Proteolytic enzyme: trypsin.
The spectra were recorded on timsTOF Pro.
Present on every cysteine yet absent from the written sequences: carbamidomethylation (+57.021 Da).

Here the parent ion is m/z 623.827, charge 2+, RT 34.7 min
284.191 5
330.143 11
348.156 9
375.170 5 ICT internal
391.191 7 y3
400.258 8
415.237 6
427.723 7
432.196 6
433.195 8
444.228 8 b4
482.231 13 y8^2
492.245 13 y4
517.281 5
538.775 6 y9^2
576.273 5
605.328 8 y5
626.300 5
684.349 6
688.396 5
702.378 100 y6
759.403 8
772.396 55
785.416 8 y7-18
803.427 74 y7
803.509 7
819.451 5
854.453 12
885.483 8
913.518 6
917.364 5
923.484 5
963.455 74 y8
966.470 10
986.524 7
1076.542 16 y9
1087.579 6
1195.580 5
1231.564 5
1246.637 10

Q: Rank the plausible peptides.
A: GLICTPLTESR
Match confidence: near certain, 99%

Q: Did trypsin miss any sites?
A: It has none.

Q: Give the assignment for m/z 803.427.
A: m/z 803.427 corresponds to y7, i.e. the last 7 residues (TPLTESR), charge 1+.

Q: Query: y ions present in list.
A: y3, y4, y5, y6, y7, y8 and y9.